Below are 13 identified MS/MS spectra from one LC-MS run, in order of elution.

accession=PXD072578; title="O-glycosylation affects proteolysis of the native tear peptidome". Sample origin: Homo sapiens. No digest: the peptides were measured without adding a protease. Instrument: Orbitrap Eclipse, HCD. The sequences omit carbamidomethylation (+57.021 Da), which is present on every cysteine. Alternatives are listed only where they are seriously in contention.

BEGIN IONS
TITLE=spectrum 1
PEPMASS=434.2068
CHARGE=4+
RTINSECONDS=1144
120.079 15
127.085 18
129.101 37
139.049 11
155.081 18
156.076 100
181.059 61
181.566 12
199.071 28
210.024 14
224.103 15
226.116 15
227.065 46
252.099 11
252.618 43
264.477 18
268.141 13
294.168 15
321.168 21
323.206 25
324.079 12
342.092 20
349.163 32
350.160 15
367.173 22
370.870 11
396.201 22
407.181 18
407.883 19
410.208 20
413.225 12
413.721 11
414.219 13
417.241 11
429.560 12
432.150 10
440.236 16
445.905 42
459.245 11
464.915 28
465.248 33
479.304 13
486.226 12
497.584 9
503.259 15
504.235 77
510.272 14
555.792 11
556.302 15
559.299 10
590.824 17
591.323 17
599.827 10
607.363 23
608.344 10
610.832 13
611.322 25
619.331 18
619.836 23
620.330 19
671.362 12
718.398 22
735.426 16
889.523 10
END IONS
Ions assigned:
156.076 y1
350.160 y3
407.181 y4
504.235 y5
252.618 y5(2+)
413.721 y8(2+)
555.792 y10(2+)
370.870 y10(3+)
619.836 y11(2+)
445.905 y12(3+)
464.915 y13(3+)
503.259 y14(3+)
227.065 b2
342.092 b3
611.322 y11-NH3(2+)
324.079 b3-H2O
199.071 a2
323.206 int. PPK
349.163 int. PGGH
413.225 int. QQR
465.248 y13(3+) isotope
Putative peptide: [-17.0265]-QDDGPQQRPPKPGGHH
P(correct): 0.99
Not ruled out: nothing close
PTMs: cyclisation to pyroglutamate on the N-terminus
Bond coverage: 10 of 15
Source protein: Proline-rich protein 4 (PRR4, Q16378)
Taxon: Homo sapiens
Observed mass: 1732.798 Da

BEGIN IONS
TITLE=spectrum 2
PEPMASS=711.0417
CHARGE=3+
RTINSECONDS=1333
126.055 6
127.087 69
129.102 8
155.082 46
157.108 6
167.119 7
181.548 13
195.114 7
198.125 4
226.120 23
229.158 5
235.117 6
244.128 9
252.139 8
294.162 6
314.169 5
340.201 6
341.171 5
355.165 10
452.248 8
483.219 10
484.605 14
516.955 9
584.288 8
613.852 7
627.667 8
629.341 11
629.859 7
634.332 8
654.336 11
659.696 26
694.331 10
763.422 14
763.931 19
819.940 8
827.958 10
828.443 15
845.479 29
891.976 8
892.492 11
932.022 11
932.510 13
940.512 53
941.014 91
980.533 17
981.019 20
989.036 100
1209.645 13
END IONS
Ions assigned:
244.128 y2
845.479 y8
613.852 y11(2+)
763.422 y14(2+)
827.958 y15(2+)
891.976 y16(2+)
940.512 y17(2+)
989.036 y18(2+)
659.696 y18(3+)
155.082 b2
252.139 b3
226.120 y2-H2O
634.332 y6-NH3
828.443 y8-NH3
1209.645 y11-NH3
980.533 y18-NH3(2+)
127.087 a2
167.119 int. PP-CO
195.114 int. PP
340.201 int. NKP
355.165 int. PQE
763.931 y14(2+) isotope
941.014 y17(2+) isotope
Putative peptide: GPPPQEGNKPQRPPPPGRPQ
P(correct): 0.90
Not ruled out: nothing close
PTMs: none
Bond coverage: 8 of 19
Source protein: Basic salivary proline-rich protein 3 (PRB3, Q04118)
Taxon: Homo sapiens
Observed mass: 2130.103 Da

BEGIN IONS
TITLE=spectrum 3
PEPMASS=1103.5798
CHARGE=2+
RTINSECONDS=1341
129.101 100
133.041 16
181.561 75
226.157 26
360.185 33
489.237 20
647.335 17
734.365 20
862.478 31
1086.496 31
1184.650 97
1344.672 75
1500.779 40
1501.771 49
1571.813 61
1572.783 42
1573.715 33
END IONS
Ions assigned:
647.335 y5
734.365 y6
1184.650 y10
1344.672 y11
1500.779 y13
1571.813 y14
360.185 b4
862.478 b9
489.237 b5-H2O
226.157 int. PK
1501.771 y13 isotope
Putative peptide: SGKSFKAGVCPPKKSAQCLR
P(correct): 0.90
Not ruled out: nothing close
PTMs: only the fixed ones
Bond coverage: 7 of 19
Source protein: Antileukoproteinase (SLPI, P03973)
Taxon: Homo sapiens
Observed mass: 2205.145 Da

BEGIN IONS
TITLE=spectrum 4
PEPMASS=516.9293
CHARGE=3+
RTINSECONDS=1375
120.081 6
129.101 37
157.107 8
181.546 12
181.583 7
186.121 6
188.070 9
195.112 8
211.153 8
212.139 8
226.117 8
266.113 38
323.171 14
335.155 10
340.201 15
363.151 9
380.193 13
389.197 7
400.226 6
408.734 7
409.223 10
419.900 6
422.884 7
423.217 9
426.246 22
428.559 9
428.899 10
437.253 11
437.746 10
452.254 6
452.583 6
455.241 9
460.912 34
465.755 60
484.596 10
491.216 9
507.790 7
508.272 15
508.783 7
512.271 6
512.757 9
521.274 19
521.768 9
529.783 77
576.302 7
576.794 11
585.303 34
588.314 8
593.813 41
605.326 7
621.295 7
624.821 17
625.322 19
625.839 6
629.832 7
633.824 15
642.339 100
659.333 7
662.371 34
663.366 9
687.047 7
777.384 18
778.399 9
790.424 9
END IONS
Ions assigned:
426.246 y4
340.201 y6(2+)
408.734 y7(2+)
465.755 y9(2+)
529.783 y10(2+)
593.813 y11(2+)
642.339 y12(2+)
428.559 y12(3+)
460.912 y13(3+)
266.113 b3
659.333 b13(2+)
409.223 y4-NH3
662.371 y6-NH3
521.274 y10-NH3(2+)
585.303 y11-NH3(2+)
633.824 y12-NH3(2+)
195.112 int. PP
226.117 int. PQ
323.171 int. PPQ
380.193 int. GPPQ
Putative peptide: [-17.0265]-QGPPQQGGHPRPPRG
P(correct): 0.99
Not ruled out: nothing close
PTMs: cyclisation to pyroglutamate on the N-terminus
Bond coverage: 9 of 14
Source protein: Salivary acidic proline-rich phosphoprotein 1/2 (PRH1, P02810)
Taxon: Homo sapiens
Observed mass: 1547.766 Da

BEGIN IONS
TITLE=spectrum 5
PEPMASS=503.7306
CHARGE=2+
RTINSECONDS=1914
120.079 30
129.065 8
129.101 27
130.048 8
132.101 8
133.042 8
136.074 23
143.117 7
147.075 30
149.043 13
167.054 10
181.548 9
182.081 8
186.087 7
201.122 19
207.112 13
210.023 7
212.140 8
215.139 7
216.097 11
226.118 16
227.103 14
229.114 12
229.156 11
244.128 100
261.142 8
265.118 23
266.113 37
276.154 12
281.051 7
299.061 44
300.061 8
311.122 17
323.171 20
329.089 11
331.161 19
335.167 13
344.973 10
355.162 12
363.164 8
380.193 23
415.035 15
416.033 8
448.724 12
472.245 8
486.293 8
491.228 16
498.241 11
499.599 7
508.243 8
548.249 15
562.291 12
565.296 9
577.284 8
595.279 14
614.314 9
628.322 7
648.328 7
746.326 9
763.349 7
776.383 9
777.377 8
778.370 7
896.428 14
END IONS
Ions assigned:
147.075 y1
244.128 y2
331.161 y3
266.113 b3
363.164 b4
491.228 b5
548.249 b6
763.349 b8
129.065 y1-H2O
130.048 y1-NH3
226.118 y2-H2O
227.103 y2-NH3
323.171 int. PPQ
380.193 int. GPPQ
595.279 int. PPQGQS
Putative peptide: [-17.0265]-QGPPQGQSPQ
P(correct): 0.99
Not ruled out: nothing close
PTMs: cyclisation to pyroglutamate on the N-terminus
Bond coverage: 7 of 9
Source protein: Salivary acidic proline-rich phosphoprotein 1/2 (PRH1, P02810)
Taxon: Homo sapiens
Observed mass: 1005.447 Da

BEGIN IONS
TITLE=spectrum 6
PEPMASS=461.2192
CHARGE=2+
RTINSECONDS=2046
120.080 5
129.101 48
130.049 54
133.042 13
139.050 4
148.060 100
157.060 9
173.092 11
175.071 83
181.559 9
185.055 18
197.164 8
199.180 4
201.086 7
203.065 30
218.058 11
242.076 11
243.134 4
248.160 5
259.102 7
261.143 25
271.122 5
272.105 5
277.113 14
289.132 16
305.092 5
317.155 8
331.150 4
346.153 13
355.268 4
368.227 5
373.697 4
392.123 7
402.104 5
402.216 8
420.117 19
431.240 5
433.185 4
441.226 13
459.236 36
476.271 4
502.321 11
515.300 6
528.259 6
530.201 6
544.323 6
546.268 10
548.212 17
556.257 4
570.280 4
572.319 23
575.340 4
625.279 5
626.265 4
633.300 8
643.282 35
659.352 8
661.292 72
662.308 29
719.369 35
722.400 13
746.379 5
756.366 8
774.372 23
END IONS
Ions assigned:
148.060 y1
261.143 y2
502.321 y4
719.369 y6
203.065 b2
420.117 b4
548.212 b5
661.292 b6
331.150 b6(2+)
774.372 b7
130.049 y1-H2O
243.134 y2-H2O
185.055 b2-H2O
242.076 b3-H2O
402.104 b4-H2O
530.201 b5-H2O
643.282 b6-H2O
756.366 b7-H2O
175.071 a2
392.123 a4
633.300 a6
746.379 a7
218.058 int. GC
289.132 int. CK
305.092 int. SGC
346.153 int. GCK
355.268 int. KLL
402.216 int. CKL
433.185 int. SGCK
459.236 int. GCKL
515.300 int. CKLL
133.042 imm C(cam)
Putative peptide: DSGCKLLE
P(correct): 0.95
Not ruled out: nothing close
PTMs: only the fixed ones
Bond coverage: 5 of 7
Source protein: Mammaglobin-B (SCGB2A1, O75556)
Taxon: Homo sapiens
Observed mass: 920.424 Da

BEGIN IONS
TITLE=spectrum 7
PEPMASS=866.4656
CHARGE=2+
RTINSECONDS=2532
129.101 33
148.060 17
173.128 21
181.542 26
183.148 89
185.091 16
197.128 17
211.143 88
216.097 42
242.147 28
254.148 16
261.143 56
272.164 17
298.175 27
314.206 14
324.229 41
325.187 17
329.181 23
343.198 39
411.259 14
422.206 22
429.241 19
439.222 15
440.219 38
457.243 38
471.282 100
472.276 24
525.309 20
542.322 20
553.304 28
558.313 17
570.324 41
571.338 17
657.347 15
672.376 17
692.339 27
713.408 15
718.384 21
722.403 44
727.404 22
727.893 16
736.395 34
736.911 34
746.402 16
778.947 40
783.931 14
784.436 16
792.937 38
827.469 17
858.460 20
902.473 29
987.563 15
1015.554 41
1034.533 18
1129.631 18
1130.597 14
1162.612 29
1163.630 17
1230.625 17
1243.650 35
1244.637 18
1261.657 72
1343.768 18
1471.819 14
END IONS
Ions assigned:
148.060 y1
261.143 y2
471.282 y4
558.313 y5
746.402 y7
1034.533 y9
1162.612 y10
242.147 b3
343.198 b4
457.243 b5
570.324 b6
1261.657 b12
1471.819 b14
736.395 b14(2+)
792.937 b15(2+)
325.187 b4-H2O
439.222 b5-H2O
440.219 b5-NH3
553.304 b6-NH3
1243.650 b12-H2O
1244.637 b12-NH3
727.404 b14-H2O(2+)
727.893 b14-NH3(2+)
783.931 b15-H2O(2+)
784.436 b15-NH3(2+)
183.148 int. PL-CO
185.091 int. SP
211.143 int. PL
216.097 int. TN
298.175 int. SPL
324.229 int. PLL
329.181 int. ITN
411.259 int. SPLL
Putative peptide: AGITNLKKCSTSPLLE
P(correct): 0.99
Not ruled out: nothing close
PTMs: only the fixed ones
Bond coverage: 10 of 15
Source protein: Lactotransferrin (LTF, P02788)
Taxon: Homo sapiens
Observed mass: 1730.917 Da

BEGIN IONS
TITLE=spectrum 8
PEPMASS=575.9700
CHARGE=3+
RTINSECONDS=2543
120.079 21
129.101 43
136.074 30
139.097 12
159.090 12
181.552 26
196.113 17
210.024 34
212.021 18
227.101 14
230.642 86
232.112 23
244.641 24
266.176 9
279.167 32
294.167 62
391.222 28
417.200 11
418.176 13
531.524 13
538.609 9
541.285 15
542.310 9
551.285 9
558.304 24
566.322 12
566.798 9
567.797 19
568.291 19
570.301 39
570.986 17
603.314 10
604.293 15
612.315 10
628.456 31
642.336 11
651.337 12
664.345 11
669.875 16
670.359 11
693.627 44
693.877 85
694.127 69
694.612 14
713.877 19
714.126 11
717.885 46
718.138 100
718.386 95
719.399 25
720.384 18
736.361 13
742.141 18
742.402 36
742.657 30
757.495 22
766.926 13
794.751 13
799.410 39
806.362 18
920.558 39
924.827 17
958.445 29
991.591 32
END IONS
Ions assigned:
628.456 y5
757.495 y6
920.558 y7
991.591 y8
719.399 y12(2+)
799.410 y13(2+)
806.362 b7
570.301 parent-NH3(3+)
136.074 imm Y
Putative peptide: KCVDTMAYEKRVLI
P(correct): 0.90
Not ruled out: nothing close
PTMs: only the fixed ones
Bond coverage: 6 of 13
Source protein: Secretoglobin family 1D member 1 (SCGB1D1, O95968)
Taxon: Homo sapiens
Observed mass: 1724.888 Da

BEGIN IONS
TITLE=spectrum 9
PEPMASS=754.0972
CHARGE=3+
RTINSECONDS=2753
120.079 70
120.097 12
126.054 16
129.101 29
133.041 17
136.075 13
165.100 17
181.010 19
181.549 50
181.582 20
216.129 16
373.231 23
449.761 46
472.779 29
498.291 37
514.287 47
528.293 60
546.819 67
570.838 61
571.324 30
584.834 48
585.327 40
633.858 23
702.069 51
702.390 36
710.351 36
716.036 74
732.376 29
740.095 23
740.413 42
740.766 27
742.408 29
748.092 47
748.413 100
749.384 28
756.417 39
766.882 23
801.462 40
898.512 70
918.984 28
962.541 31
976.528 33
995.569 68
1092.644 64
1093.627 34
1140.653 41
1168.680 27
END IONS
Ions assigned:
801.462 y6
898.512 y7
449.761 y7(2+)
995.569 y8
498.291 y8(2+)
1092.644 y9
546.819 y9(2+)
528.293 b9(2+)
1168.680 b10
584.834 b10(2+)
756.417 b6-NH3
748.092 parent-H2O(3+)
748.413 parent-NH3(3+)
136.075 imm Y
Putative peptide: SRRPYLPGQLPPPPLYRPR
P(correct): 0.90
Not ruled out: nothing close
PTMs: none
Bond coverage: 5 of 18
Source protein: Opiorphin prepropeptide (OPRPN, Q99935)
Taxon: Homo sapiens
Observed mass: 2259.270 Da

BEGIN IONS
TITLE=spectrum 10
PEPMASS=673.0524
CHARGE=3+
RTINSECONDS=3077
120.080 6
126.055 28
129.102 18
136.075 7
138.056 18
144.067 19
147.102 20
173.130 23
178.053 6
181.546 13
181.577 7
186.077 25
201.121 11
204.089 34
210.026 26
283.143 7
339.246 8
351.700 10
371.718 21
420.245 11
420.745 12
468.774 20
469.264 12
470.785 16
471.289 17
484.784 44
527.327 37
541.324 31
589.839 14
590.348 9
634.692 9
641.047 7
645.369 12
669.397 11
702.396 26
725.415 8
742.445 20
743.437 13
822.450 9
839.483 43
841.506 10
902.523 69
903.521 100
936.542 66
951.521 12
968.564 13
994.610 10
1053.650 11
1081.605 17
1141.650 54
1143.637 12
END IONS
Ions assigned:
645.369 y5
371.718 y6(2+)
839.483 y7
420.245 y7(2+)
936.542 y8
468.774 y8(2+)
420.745 b7(2+)
968.564 b8
484.784 b8(2+)
1081.605 b9
541.324 b9(2+)
589.839 b10(2+)
725.415 y6-NH3
822.450 y7-NH3
669.397 b5-NH3
951.521 b8-NH3
283.143 int. PGQ
136.075 imm Y
Putative peptide: RRPYLPGQLPPPPLYRP
P(correct): 0.90
Not ruled out: nothing close
PTMs: none
Bond coverage: 6 of 16
Source protein: Opiorphin prepropeptide (OPRPN, Q99935)
Taxon: Homo sapiens
Observed mass: 2016.135 Da

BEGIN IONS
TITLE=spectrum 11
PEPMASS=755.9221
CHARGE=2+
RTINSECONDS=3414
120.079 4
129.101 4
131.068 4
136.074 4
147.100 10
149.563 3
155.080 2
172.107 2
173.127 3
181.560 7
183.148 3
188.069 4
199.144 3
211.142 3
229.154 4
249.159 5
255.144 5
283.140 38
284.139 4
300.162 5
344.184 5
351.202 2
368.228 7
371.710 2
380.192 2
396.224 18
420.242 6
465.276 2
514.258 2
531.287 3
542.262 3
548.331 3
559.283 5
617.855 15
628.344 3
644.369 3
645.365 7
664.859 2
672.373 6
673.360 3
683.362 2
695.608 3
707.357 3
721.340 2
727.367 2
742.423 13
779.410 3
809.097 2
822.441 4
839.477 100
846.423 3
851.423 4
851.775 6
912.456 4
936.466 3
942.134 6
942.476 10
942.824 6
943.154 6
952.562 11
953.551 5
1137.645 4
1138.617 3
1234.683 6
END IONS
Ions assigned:
645.365 y5
742.423 y6
371.710 y6(2+)
839.477 y7
420.242 y7(2+)
952.562 y8
1137.645 y10
1234.683 y11
617.855 y11(2+)
559.283 b5
672.373 b6
531.287 y4-NH3
628.344 y5-NH3
822.441 y7-NH3
542.262 b5-NH3
249.159 a2
155.080 int. PG
183.148 int. LP-CO
211.142 int. LP
283.140 int. PGQ
396.224 int. LPGQ
136.074 imm Y
Putative peptide: YLPGQLPPPPLYR
P(correct): 0.99
Not ruled out: nothing close
PTMs: none
Bond coverage: 6 of 12
Source protein: Opiorphin prepropeptide (OPRPN, Q99935)
Taxon: Homo sapiens
Observed mass: 1509.830 Da

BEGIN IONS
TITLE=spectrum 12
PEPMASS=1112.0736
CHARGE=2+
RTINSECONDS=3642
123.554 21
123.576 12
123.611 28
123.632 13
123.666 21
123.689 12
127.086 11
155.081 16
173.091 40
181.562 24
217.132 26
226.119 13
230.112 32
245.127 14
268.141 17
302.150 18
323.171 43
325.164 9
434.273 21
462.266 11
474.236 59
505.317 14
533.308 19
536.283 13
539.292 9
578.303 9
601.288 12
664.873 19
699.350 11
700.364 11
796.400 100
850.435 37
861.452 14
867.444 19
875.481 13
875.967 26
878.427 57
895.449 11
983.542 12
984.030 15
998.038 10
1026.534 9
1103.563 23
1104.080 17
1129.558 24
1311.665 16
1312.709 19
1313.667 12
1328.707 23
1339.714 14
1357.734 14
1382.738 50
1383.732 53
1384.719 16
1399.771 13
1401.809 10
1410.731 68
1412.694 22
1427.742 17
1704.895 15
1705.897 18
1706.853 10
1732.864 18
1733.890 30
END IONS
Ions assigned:
173.091 y2
230.112 y3
474.236 y5
699.350 y7
796.400 y8
867.444 y9
1328.707 y14
268.141 b2
325.164 b3
895.449 b8
1427.742 b14
155.081 y2-H2O
1311.665 y14-NH3
878.427 b8-NH3
1129.558 b11-NH3
1339.714 b13-NH3
1410.731 b14-NH3
1732.864 b17-NH3
1399.771 a14
1103.563 parent-NH3(2+)
302.150 int. PFG
323.171 int. PPQ
533.308 int. PPGPLA
Putative peptide: [-17.0265]-QRGPRGPYPPGPLAPPQPFGPG
P(correct): 0.90
Not ruled out: nothing close
PTMs: cyclisation to pyroglutamate on the N-terminus
Bond coverage: 9 of 21
Source protein: Submaxillary gland androgen-regulated protein 3B (SMR3B, P02814)
Taxon: Homo sapiens
Observed mass: 2222.133 Da

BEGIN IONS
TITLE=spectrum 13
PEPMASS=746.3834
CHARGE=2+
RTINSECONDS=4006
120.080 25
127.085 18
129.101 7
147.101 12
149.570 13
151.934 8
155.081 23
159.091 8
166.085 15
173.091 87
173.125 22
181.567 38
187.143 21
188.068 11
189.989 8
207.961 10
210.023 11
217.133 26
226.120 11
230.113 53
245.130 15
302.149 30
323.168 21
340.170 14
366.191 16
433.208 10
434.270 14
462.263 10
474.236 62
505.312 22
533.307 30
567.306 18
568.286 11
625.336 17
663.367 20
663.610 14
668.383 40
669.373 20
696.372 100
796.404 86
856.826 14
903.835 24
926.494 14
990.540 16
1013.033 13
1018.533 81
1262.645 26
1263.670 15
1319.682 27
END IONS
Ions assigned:
173.091 y2
230.113 y3
474.236 y5
796.404 y8
625.336 b6
696.372 b7
1018.533 b10
1262.645 b12
1319.682 b13
155.081 y2-H2O
340.170 b3-H2O
990.540 a10
217.133 int. PF-CO
226.120 int. PQ
245.130 int. PF
302.149 int. PFG
533.307 int. PPGPLA
120.080 imm F
Putative peptide: YPPGPLAPPQPFGPG
P(correct): 0.90
Not ruled out: nothing close
PTMs: none
Bond coverage: 5 of 14
Source protein: Submaxillary gland androgen-regulated protein 3B (SMR3B, P02814)
Taxon: Homo sapiens
Observed mass: 1490.752 Da